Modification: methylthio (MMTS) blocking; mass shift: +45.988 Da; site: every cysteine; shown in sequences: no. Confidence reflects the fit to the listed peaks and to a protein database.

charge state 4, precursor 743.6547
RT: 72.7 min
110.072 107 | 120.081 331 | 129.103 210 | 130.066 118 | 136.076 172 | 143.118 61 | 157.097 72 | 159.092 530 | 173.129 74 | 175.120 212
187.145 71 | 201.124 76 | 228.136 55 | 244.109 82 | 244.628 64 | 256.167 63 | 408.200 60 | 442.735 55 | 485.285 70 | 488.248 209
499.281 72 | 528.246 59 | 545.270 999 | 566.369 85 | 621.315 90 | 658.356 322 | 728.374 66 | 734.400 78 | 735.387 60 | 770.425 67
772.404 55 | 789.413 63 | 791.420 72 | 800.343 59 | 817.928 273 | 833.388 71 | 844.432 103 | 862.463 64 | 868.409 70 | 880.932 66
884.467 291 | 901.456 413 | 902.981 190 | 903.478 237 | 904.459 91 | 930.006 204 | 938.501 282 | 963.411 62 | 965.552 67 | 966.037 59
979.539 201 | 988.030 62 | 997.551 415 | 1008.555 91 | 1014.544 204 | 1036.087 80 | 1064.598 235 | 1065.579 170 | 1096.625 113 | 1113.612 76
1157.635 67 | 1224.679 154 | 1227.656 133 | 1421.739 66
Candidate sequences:
  GVVLTHYNIVAGIGGVGHNVIGWIGPTDR (0.99)
Chemical formula: C135H211N39O37
Calculated mass: 2970.5828 Da
Intensity explained: 77%
Bonds covered: 20 of 28
Protein: Long-chain-fatty-acid--CoA ligase 4 (FAA4, P47912)
Protein positions: 279-307
Species: Saccharomyces cerevisiae
Fragment annotation:
- 175.120: y1 +R
- 488.248: y4 +PTD
- 244.628: y4++
- 545.270: y5 +G
- 658.356: y6 +I
- 844.432: y7 +W
- 901.456: y8 +G
- 1014.544: y9 +I
- 1113.612: y10 +V
- 1227.656: y11 +N
- 1421.739: y13 +GH
- 789.413: y15++ +GV
- 817.928: y16++ +G
- 902.981: y18++ +GI
- 938.501: y19++ +A
- 988.030: y20++ +V
- 157.097: b2 +GV
- 256.167: b3 +V
- 770.425: b7
- 884.467: b8 +N
- 442.735: b8++
- 997.551: b9 +I
- 499.281: b9++
- 1096.625: b10 +V
- 1224.679: b12 +AG
- 930.006: b19++
- 979.539: b20++ +V
- 1036.087: b21++ +I
- 1064.598: b22++ +G
- 1157.635: b23++ +W
- 528.246: y5-NH3
- 129.103: a2
- 228.136: internal NI
- 244.109: internal GW
- 408.200: internal VGHN
- 110.072: imm(H)
- 136.076: imm(Y)
- 159.092: imm(W)
- 903.478: y18++ isotope

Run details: Species of origin: Saccharomyces cerevisiae. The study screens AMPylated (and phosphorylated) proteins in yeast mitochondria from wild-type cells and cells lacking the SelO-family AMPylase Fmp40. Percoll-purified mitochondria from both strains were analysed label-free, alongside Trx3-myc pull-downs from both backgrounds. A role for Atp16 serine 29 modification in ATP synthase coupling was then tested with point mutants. Sample conditions: material: mitochondria; method: Orbitrap Exploris 480, DDA positive mode. The peptides come from proteins digested with trypsin.